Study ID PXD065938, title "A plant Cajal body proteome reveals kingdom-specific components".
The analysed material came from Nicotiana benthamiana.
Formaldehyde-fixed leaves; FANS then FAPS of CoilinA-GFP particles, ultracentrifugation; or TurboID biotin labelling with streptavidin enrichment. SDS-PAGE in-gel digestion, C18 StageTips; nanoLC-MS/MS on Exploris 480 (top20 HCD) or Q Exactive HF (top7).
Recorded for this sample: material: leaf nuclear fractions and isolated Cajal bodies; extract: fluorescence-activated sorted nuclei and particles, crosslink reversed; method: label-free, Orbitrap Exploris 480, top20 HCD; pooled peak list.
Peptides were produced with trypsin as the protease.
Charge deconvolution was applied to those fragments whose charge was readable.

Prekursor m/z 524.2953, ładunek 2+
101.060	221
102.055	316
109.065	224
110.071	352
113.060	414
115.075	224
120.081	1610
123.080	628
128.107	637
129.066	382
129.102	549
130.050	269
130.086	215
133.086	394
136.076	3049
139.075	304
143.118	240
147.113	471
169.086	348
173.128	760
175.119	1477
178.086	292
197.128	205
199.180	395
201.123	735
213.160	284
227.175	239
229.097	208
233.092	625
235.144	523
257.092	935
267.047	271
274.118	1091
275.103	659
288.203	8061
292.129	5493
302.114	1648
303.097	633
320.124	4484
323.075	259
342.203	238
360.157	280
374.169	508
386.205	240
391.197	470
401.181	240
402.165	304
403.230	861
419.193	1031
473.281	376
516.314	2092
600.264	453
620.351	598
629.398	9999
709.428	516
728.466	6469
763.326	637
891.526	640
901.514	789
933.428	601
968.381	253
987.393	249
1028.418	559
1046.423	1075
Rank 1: (ac)-NYVLIDIR
Confidence in the match: 0.60
Runners-up: something unlisted (prob. 0.40)
Measured neutral mass: 1046.576 Da
Explained peaks:
129.066  a_1
136.076  imm. Y
175.119  y_1
199.180  internal LI-28
213.160  internal VL
227.175  internal LI
288.203  y_2
292.129  a_2
302.114  b_2-18
303.097  b_2-17
320.124  b_2
342.203  internal LID
386.205  y_3-17
391.197  a_3
401.181  b_3-18
402.165  b_3-17
403.230  y_3
419.193  b_3
516.314  y_4
629.398  y_5
728.466  y_6
891.526  y_7